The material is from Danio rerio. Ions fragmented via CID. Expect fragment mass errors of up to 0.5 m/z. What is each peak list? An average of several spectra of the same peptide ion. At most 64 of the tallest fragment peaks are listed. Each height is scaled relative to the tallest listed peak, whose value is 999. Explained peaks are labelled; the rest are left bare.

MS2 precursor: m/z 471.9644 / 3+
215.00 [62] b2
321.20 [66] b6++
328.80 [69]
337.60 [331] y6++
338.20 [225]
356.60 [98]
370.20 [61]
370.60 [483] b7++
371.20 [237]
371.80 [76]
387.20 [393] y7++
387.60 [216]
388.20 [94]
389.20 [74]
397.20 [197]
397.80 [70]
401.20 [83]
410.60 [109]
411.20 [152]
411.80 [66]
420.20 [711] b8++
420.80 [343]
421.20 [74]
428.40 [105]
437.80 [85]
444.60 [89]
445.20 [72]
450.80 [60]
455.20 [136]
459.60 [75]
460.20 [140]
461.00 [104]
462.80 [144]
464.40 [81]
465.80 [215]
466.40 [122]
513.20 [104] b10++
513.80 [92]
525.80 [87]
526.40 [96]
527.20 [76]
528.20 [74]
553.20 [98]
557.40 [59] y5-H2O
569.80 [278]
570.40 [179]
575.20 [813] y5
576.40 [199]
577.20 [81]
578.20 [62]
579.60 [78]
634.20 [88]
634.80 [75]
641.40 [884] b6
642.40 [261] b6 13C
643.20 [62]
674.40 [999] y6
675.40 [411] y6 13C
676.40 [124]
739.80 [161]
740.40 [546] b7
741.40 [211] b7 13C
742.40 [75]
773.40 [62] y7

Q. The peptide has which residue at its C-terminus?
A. Lysine [K].

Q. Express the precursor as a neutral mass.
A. The expression (m/z − 1.00728) × 3 evaluates to 1412.871 Da.

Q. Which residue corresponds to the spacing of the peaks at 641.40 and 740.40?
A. Here the gap is 99.00, a match for valine (V) with its residue mass of 99.07.

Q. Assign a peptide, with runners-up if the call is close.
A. TLKQAVVVVSKNK
Est. probability: 99%
Not ruled out: nothing close

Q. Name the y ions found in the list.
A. y5, y6 and y7.

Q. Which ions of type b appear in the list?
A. b2, b6, b7, b8 and b10.